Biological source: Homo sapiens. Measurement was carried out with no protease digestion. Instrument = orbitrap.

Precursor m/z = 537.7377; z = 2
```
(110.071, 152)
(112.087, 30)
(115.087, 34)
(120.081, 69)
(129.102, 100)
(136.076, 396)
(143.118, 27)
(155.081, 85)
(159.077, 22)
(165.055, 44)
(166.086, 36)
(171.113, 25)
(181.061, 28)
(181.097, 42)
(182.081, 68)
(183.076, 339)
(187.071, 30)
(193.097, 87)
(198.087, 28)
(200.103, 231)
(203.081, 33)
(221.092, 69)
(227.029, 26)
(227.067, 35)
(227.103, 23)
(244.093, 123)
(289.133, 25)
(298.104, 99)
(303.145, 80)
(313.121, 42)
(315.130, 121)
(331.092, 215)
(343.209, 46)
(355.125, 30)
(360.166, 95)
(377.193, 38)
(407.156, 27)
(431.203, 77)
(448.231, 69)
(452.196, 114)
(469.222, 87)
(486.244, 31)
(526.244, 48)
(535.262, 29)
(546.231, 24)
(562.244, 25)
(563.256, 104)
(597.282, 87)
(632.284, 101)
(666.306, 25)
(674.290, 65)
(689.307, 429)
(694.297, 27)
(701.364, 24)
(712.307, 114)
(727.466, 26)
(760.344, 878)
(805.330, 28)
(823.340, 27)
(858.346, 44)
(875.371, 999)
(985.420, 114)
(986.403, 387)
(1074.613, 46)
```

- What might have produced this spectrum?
  AQDAGYRMY
Confidence in the match: firm
Other possibilities: none close

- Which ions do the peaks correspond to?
  imm(R-NH3) 112.087, imm(Y) 136.076, int(DA-CO) 159.077, y1 182.081, b2-NH3 183.076, int(DA) 187.071, int(GY-CO) 193.097, b2 200.103, int(GY) 221.092, int(QD) 244.093, b3-NH3 298.104, y2 313.121, b3 315.130, int(GYR) 377.193, int(DAGY) 407.156, int(AGYR) 448.231, y3-NH3 452.196, y3 469.222, y4 632.284, y5 689.307, y6 760.344, y7-NH3 858.346, y7 875.371, y8-H2O 985.420, y8-NH3 986.403